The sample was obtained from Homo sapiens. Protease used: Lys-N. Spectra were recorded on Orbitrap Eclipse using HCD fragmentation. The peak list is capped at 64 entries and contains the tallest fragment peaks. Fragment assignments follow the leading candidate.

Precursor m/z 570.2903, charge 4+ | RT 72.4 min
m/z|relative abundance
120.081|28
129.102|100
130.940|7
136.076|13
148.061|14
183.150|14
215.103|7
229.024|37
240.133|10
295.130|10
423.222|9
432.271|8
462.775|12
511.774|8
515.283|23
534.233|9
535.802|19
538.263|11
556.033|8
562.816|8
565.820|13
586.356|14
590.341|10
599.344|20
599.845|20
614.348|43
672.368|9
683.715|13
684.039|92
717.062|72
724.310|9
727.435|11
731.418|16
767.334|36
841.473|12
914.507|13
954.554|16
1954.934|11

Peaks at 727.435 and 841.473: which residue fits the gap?
The spacing of 114.038 matches asparagine (N), whose residue mass is 114.043.

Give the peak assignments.
y1 = 148.06 | y2 = 295.13 | y3 = 423.22 | y6 = 724.31 | y19++++ = 538.26 | b5 = 515.28 | b6 = 614.35 | b7 = 727.44 | b8 = 841.47 | b9 = 954.55 | b11++ = 599.34 | b11-H2O++ = 590.34 | a6 = 586.36 | imm F = 120.08 | b11++ iso1 = 599.85

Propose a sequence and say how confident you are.
KGSLEVLNLKDVEEGDEKFE
Confidence: 99%